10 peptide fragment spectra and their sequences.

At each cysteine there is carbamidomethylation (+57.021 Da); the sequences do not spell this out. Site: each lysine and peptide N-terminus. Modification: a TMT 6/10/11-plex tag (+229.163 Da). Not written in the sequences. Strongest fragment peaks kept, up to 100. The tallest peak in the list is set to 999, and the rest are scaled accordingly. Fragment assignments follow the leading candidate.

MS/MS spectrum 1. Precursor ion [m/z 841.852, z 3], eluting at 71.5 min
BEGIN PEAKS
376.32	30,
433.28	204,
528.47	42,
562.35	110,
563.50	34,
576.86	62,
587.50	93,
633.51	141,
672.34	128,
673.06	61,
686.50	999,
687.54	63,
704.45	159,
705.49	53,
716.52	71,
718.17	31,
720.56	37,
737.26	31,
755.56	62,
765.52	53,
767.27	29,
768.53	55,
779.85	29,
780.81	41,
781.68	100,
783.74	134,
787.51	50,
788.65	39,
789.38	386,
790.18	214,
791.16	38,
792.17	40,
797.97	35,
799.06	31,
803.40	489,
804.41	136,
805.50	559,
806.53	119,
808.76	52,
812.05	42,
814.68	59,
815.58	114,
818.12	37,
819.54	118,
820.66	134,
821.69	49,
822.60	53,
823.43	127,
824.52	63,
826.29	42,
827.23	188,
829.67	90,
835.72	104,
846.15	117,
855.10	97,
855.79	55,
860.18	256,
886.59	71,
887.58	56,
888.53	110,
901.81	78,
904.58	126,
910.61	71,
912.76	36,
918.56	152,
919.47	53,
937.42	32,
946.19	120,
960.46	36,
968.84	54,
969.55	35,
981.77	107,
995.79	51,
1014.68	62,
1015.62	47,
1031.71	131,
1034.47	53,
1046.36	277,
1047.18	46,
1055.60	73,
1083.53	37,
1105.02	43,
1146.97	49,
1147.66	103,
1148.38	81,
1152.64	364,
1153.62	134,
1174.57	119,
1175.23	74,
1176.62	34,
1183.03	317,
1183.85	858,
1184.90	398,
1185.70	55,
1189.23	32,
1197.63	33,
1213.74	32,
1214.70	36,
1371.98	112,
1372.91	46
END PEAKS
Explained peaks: 376.32 y1, 433.28 y2, 528.47 y8(2+), 562.35 y3, 563.50 y3 13C, 576.86 y9(2+), 587.50 b1, 633.51 y4, 686.50 b7(2+), 704.45 y5, 705.49 y5 13C, 716.52 b2, 755.56 y10(2+), 803.40 b9(2+), 805.50 y6, 806.53 y6 13C, 815.58 b3, 819.54 y12(2+), 846.15 y13-18(2+), 855.10 y13(2+), 860.18 b10(2+), 886.59 b4, 904.58 y14(2+), 910.61 b11(2+), 918.56 y7, 919.47 y7 13C, 946.19 b12(2+), 981.77 b13(2+), 1014.68 b6, 1015.62 b6 13C, 1046.36 b14(2+), 1055.60 y8, 1152.64 y9, 1153.62 y9 13C, 1371.98 b7, 1372.91 b7 13C
Peptide: KEVAGAKPHITAAEGK (99%)
Modified residues: only the fixed ones
Matched intensity: 49%
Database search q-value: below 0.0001

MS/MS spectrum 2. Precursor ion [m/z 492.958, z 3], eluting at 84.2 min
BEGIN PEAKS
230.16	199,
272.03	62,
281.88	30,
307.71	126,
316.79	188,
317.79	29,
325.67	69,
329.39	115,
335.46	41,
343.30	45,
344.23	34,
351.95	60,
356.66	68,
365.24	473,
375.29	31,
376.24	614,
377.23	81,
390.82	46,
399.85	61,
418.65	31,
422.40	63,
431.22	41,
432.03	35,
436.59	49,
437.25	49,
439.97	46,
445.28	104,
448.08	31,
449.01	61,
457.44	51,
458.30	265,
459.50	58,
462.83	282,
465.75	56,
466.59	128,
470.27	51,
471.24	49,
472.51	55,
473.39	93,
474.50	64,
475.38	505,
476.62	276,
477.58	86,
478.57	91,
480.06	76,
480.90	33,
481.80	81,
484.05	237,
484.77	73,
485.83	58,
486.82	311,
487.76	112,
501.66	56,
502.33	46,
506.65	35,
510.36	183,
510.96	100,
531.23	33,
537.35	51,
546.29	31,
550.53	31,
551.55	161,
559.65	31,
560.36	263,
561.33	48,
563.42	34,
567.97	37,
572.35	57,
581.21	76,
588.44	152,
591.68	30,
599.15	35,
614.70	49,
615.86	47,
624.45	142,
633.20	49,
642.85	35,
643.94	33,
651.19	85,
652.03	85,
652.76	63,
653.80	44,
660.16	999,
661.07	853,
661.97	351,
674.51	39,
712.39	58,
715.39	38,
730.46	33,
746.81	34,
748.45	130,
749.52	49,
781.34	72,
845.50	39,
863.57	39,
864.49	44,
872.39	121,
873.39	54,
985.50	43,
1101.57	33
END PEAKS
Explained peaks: 307.71 b3(2+), 343.30 b1, 365.24 b4(2+), 376.24 y1, 377.23 y1 13C, 445.28 b5(2+), 458.30 b2, 475.38 y2, 486.82 parent-18(3+), 510.36 y6(2+), 551.55 b7(2+), 567.97 y7(2+), 588.44 y3, 748.45 y4, 749.52 y4 13C, 863.57 y5, 872.39 b5-17, 873.39 b5-17 13C, 1101.57 b7
Peptide: LDRDCLVK (99%)
Modified residues: only the fixed ones
Matched intensity: 31%
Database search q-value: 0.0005

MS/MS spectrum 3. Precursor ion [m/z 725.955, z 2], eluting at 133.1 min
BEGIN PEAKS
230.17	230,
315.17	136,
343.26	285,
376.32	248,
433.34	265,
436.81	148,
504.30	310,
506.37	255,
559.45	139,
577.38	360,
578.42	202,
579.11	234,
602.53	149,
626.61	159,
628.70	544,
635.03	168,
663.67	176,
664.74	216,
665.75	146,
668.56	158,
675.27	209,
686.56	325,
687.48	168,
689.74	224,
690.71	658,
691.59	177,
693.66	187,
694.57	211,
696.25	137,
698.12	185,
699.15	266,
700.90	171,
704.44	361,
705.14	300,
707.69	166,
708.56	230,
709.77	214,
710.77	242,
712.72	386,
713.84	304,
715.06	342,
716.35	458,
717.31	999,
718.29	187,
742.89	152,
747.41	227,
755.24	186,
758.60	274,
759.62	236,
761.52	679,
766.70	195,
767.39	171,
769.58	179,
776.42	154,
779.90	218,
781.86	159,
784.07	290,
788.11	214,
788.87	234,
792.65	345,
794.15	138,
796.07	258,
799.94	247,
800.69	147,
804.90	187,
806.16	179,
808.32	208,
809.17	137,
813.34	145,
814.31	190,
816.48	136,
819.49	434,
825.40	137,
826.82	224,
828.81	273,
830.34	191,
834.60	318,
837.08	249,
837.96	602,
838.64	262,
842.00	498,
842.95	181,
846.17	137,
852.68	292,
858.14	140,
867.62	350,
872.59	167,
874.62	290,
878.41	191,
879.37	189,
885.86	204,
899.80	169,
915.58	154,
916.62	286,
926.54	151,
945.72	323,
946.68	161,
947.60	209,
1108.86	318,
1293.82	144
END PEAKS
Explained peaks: 315.17 a1, 343.26 b1, 376.32 y1, 433.34 y2, 504.30 y3, 506.37 b2, 559.45 b3-18, 577.38 b3, 690.71 b4, 691.59 b4 13C, 704.44 y5, 717.31 parent-18(2+), 747.41 b5, 761.52 y6, 816.48 b6-18, 834.60 b6, 874.62 y7, 945.72 y8, 946.68 y8 13C, 947.60 b7, 1108.86 y9
Peptide: LYAIGSLAGK (99%)
Modified residues: only the fixed ones
Matched intensity: 28%
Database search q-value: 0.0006

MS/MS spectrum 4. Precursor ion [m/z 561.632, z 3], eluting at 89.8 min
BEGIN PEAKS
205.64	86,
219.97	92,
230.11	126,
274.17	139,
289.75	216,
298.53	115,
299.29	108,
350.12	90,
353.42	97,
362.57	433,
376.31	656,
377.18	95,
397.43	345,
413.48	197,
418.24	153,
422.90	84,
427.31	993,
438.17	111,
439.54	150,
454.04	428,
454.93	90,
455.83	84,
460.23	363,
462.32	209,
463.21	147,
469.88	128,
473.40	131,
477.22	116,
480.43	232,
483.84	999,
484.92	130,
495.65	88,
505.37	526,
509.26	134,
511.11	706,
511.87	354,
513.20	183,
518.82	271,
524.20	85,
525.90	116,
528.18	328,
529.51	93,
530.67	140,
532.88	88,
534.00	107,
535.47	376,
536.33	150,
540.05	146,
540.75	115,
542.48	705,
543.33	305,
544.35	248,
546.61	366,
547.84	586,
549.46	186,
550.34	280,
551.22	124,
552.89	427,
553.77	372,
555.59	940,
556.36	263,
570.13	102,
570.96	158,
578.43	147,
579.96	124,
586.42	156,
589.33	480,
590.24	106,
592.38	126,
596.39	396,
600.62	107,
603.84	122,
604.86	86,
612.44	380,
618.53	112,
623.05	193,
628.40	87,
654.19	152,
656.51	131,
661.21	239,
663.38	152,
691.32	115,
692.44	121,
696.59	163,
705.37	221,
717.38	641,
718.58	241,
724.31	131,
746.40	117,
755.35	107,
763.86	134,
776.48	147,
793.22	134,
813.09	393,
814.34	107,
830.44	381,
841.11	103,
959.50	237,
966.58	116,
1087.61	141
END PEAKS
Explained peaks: 274.17 y2, 427.31 b6(2+), 460.23 y3, 480.43 y7(2+), 483.84 b7(2+), 547.84 b8(2+), 555.59 parent-18(3+), 579.96 y9(2+), 589.33 y4, 590.24 y4 13C, 596.39 b4, 612.44 b9(2+), 705.37 b10(2+), 717.38 y5, 724.31 b5, 830.44 y6, 959.50 y7, 966.58 b7, 1087.61 y8
Peptide: AHSAQELQEWVR (99%)
Modified residues: only the fixed ones
Matched intensity: 32%
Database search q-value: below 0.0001

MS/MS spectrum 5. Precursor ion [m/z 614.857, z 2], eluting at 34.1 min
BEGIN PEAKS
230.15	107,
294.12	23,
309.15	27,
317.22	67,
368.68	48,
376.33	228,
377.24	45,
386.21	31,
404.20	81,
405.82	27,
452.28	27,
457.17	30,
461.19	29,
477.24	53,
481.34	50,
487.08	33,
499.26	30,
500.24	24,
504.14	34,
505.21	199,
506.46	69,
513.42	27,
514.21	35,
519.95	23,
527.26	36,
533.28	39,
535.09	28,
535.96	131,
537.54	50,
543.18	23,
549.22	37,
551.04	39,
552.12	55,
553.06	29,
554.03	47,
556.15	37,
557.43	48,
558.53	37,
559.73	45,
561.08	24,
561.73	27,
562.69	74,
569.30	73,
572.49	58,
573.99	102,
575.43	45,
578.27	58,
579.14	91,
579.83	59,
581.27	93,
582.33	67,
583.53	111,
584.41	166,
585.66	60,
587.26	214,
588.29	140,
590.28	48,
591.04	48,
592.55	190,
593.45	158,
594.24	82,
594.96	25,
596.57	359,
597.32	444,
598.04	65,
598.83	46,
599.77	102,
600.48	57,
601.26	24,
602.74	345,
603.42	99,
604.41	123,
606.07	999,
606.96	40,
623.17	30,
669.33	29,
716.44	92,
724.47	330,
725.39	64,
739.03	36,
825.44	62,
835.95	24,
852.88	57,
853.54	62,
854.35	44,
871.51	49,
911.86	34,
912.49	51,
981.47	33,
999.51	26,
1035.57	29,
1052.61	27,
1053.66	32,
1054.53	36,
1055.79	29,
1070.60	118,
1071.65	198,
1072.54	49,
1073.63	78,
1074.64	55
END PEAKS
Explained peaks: 317.22 b1, 376.33 y1 or a2, 386.21 b2-18, 404.20 b2, 477.24 a3, 505.21 b3, 513.42 y2, 584.41 b4-18, 606.07 parent-18(2+), 716.44 b5, 724.47 y4, 725.39 y4 13C, 853.54 b6, 854.35 b6 13C, 912.49 y6
Peptide: SSTPNHK (95%)
Modified residues: only the fixed ones
Matched intensity: 30%
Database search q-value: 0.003

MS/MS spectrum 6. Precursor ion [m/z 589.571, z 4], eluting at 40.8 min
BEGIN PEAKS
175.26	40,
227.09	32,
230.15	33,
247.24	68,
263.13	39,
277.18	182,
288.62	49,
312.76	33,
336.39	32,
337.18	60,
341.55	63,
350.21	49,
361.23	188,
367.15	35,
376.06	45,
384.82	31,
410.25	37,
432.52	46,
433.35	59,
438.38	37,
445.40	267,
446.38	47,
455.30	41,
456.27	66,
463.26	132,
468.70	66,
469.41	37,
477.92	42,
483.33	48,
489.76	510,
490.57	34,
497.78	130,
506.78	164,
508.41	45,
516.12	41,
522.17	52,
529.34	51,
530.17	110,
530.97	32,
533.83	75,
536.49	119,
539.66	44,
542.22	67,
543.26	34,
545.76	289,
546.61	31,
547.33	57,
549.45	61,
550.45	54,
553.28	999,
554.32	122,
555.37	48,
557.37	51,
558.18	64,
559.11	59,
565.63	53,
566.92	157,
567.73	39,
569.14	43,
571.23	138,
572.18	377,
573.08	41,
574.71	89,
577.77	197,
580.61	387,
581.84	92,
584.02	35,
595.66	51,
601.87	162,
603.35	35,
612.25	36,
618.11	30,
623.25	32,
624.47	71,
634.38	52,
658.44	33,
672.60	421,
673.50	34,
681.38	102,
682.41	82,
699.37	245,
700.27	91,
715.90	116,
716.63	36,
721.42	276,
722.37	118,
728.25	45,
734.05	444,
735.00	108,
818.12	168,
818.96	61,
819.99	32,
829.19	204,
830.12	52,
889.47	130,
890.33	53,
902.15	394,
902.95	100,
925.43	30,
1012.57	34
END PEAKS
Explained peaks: 175.26 y1, 277.18 y5(2+), 361.23 y7(2+), 367.15 b1, 445.40 y9(2+), 456.27 y4, 463.26 b7(2+), 489.76 b10(3+), 506.78 b8(2+), 545.76 b12(3+), 553.28 y5, 554.32 y5 13C, 601.87 b14(3+), 612.25 b4, 672.60 y11(2+), 681.38 b5-18, 699.37 b5, 700.27 b5 13C, 715.90 y12(2+), 721.42 y7, 722.37 y7 13C, 734.05 b10(2+), 818.12 b12(2+), 829.19 y14(2+), 889.47 y9, 890.33 y9 13C, 902.15 b14(2+), 925.43 b7, 1012.57 b8
Peptide: HASSSPESPKPAPAPGSHR (99%)
Modified residues: only the fixed ones
Matched intensity: 56%
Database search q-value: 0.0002

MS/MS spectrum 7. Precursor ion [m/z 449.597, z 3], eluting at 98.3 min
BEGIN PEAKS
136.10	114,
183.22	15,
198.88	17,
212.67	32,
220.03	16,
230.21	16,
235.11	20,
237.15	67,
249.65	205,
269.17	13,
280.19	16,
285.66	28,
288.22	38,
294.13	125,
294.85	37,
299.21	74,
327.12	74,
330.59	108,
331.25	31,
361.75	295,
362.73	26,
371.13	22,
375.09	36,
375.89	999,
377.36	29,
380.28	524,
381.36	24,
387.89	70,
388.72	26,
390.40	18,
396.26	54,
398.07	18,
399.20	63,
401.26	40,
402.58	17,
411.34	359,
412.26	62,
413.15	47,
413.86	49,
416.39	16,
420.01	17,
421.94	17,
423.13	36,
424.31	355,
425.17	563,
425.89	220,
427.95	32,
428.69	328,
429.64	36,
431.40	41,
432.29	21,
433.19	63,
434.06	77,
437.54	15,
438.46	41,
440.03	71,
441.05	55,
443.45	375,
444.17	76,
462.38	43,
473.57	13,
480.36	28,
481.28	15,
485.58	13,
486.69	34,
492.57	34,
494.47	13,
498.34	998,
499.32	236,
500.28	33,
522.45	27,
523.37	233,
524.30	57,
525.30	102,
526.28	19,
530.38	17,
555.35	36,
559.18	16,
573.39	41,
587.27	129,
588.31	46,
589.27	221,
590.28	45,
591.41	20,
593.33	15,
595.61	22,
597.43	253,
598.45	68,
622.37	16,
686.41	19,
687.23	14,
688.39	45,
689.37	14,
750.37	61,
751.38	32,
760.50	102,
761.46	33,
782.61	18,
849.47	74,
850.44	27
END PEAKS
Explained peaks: 136.10 immonium Y, 249.65 y4(2+), 288.22 y2, 294.13 b3(2+), 299.21 y5(2+), 375.89 b4(2+), 396.26 a2, 401.26 y3, 424.31 b2, 425.17 b5(2+), 462.38 y7(2+), 498.34 y4, 499.32 y4 13C, 587.27 b3, 588.31 b3 13C, 597.43 y5, 598.45 y5 13C, 750.37 b4, 751.38 b4 13C, 760.50 y6, 761.46 y6 13C, 849.47 b5, 850.44 b5 13C
Peptide: GHYYVPLLR (99%)
Modified residues: only the fixed ones
Matched intensity: 49%
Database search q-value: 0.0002

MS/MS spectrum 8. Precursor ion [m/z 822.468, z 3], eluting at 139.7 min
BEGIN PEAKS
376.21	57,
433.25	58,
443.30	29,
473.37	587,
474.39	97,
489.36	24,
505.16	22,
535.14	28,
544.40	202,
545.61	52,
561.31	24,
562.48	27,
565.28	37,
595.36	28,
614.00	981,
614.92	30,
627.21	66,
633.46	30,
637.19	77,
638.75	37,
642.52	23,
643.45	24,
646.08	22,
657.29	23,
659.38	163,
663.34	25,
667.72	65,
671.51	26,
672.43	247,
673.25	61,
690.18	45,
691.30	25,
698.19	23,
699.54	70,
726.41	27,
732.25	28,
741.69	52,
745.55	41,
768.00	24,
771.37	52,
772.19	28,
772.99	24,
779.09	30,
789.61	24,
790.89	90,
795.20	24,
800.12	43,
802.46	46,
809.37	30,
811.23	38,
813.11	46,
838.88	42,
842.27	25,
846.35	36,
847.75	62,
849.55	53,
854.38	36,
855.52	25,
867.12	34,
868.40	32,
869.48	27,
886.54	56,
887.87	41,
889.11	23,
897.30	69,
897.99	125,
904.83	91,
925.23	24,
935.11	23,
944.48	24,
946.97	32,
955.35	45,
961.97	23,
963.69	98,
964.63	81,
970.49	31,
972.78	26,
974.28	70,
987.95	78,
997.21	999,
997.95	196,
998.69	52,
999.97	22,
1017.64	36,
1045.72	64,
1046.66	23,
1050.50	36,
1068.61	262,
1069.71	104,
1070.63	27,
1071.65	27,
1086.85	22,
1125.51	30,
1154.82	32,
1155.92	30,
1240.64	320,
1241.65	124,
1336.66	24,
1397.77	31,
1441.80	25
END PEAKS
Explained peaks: 376.21 y1, 473.37 y2, 474.39 y2 13C, 544.40 y3, 672.43 y4, 673.25 y4 13C, 886.54 y6, 904.83 y15-18(2+) or y15-17(2+), 997.21 b17(2+), 1068.61 b8, 1069.71 b8 13C, 1397.77 y11
Peptide: VPDVEVSLPSVEVDVQAPK (99%)
Modified residues: only the fixed ones
Matched intensity: 36%
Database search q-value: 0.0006

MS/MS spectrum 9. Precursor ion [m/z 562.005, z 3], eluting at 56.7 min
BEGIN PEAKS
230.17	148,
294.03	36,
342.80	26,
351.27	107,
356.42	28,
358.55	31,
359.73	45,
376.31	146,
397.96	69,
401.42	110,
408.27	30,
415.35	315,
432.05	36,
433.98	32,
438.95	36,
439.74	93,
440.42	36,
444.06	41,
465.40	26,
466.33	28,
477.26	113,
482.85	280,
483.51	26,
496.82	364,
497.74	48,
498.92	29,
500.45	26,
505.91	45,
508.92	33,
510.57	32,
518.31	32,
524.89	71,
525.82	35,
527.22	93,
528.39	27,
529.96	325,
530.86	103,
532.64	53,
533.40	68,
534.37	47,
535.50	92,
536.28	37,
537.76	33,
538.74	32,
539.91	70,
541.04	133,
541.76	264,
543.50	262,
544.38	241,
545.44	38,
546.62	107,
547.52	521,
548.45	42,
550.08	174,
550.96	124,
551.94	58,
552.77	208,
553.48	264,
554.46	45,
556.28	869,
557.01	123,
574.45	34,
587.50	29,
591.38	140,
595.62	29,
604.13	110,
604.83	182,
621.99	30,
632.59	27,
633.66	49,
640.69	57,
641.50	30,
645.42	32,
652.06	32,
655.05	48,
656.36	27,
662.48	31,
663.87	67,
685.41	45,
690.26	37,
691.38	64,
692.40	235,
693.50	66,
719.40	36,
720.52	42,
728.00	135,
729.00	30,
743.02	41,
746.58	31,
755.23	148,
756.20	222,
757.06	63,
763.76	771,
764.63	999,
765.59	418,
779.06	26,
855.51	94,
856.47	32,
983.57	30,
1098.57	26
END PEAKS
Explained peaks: 351.27 b2(2+), 376.31 y1, 415.35 b3(2+), 477.26 y2, 496.82 b4(2+), 547.52 b5(2+), 556.28 parent-18(3+), 587.50 b1, 591.38 y3, 604.83 b6(2+), 692.40 y4, 693.50 y4 13C, 855.51 y5, 856.47 y5 13C, 983.57 y6
Peptide: KNQYTNTK (99%)
Modified residues: only the fixed ones
Matched intensity: 28%
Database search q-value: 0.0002

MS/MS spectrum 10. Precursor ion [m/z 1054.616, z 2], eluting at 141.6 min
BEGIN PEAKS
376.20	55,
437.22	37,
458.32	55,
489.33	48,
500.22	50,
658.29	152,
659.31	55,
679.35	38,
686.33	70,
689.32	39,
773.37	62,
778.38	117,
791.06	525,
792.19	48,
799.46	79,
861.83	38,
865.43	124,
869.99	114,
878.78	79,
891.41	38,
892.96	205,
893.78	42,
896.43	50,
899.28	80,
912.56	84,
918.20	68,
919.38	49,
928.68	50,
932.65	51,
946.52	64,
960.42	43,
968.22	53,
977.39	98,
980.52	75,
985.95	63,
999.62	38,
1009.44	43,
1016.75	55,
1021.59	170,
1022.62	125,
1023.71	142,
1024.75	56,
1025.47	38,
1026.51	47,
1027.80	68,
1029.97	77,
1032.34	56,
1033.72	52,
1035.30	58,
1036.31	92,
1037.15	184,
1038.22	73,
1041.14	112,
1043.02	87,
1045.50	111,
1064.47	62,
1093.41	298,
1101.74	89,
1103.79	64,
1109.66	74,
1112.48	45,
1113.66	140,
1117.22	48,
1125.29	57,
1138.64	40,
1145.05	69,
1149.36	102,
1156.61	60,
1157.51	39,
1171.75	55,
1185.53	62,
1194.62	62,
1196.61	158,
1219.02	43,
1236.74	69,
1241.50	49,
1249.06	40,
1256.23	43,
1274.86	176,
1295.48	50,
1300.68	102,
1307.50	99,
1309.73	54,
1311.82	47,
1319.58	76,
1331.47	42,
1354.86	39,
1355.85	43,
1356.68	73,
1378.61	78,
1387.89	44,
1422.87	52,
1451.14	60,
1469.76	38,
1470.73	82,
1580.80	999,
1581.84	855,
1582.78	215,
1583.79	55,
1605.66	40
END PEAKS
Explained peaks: 376.20 y1, 458.32 b2, 489.33 y2, 658.29 a4, 686.33 b4, 912.56 b6, 946.52 y6, 999.62 b7, 1045.50 parent-18(2+), 1109.66 y7, 1196.61 y8, 1309.73 y9, 1422.87 y10
Peptide: VEVELLSYETQVLK (90%)
Modified residues: only the fixed ones
Matched intensity: 10%
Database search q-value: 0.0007

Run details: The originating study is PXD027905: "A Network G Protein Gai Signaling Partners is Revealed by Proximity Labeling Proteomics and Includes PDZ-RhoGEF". The sample analysed here came from Homo sapiens. The study used BioID2 proximity labeling in intact cells to find proteins that selectively interact with the GTP-bound (active) form of Gαi1. Biotinylated proteins from cells expressing BioID2-tagged Gαi1 constructs, including a constitutively active mutant, were compared by TMT 10-plex quantitative proteomics. All conditions are multiplexed in one pooled, fractionated sample. The digestion used trypsin. Spectra from Orbitrap Fusion, fragmentation method CID. MS2 resolution: low (0.5 m/z tolerance).